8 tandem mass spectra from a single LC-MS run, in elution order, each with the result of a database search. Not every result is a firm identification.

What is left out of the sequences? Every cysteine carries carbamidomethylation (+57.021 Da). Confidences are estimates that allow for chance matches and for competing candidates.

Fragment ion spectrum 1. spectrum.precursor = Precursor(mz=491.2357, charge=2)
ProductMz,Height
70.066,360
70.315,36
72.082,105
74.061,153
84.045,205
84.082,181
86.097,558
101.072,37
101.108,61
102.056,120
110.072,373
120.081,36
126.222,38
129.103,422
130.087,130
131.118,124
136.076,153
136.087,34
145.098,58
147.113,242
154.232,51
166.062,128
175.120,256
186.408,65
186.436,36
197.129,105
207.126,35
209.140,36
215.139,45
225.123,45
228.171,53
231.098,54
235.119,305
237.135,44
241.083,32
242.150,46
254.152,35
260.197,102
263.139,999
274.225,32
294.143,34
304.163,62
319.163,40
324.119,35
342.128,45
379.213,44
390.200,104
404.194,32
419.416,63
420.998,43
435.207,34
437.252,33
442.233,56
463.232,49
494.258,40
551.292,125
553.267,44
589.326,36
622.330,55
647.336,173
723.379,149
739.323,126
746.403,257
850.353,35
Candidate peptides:
1. EETANYVR (strong)
Mass error: +0.5 ppm
Annotated peaks: 175.120 y1; 84.045 immonium E-H2O; 74.061 immonium T; 136.076 immonium Y; 723.379 y6; 551.292 y4; 102.056 a1; 72.082 immonium V; 622.330 y5; 231.098 a2; 342.128 b3-H2O; 437.252 y3; 241.083 b2-H2O

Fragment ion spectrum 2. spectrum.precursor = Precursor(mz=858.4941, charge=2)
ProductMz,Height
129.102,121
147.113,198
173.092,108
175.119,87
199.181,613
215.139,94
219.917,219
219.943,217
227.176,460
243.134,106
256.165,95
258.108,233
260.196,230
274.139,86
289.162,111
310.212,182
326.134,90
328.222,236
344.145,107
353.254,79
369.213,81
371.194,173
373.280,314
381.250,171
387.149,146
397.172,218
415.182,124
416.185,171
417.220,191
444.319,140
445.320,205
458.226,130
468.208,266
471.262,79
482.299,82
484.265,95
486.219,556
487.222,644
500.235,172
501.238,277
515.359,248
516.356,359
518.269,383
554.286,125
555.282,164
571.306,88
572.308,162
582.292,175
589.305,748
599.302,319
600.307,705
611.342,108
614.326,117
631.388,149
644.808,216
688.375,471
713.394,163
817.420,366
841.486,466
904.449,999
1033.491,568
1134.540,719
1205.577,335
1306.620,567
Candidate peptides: no reliable match

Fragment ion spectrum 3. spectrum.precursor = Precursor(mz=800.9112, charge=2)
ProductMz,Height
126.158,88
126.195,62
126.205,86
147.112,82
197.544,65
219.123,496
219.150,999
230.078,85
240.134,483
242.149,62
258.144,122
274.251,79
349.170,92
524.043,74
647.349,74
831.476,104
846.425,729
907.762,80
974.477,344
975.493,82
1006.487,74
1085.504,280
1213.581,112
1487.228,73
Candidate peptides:
1. ASVLQQGAPGTEISDK (strong)
Mass error: -1.6 ppm
Annotated peaks: 846.425 y8; 240.134 b3-H2O; 974.477 y10; 1085.504 y11-NH3; 258.144 b3; 349.170 y3; 147.112 y1; 242.149 internal LQ

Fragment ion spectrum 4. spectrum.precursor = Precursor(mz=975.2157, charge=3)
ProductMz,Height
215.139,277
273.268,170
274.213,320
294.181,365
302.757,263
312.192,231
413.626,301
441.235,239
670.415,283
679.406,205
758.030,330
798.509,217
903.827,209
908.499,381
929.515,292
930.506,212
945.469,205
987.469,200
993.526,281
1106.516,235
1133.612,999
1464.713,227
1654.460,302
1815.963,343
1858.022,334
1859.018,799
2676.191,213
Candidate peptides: unknown

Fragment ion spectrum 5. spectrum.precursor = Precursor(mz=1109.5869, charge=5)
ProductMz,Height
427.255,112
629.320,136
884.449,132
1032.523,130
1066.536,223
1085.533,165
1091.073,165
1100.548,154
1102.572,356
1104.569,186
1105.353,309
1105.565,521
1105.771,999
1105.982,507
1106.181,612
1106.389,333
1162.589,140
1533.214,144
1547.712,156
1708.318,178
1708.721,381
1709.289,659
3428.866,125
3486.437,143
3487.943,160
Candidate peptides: unidentified

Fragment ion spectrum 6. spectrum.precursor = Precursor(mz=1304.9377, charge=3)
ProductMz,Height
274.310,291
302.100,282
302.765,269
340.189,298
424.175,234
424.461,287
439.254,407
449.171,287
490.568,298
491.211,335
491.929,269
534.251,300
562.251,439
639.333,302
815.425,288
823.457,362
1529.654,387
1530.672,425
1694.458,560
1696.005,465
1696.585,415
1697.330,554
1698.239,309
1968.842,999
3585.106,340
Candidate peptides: unassigned

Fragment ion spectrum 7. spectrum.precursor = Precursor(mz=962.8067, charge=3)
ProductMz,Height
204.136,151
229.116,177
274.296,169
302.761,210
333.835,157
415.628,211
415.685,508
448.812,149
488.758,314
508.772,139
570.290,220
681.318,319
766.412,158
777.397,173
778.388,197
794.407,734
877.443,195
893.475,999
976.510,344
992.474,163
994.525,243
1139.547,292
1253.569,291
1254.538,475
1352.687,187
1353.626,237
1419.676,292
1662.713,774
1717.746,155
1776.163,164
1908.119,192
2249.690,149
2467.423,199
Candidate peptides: not identified

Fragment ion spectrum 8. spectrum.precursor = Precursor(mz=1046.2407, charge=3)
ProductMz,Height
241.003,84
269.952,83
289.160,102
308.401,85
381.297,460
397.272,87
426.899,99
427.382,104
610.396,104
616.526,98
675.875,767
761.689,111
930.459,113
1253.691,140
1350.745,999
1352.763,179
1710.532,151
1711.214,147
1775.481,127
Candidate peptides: no reliable match

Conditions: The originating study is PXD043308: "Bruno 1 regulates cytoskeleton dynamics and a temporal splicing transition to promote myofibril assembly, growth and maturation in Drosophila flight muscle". Sample organism: Drosophila melanogaster. Recorded for this sample: material: flight muscle. Proteins were digested with trypsin. The spectra come from Q Exactive HF, and fragmentation was by HCD.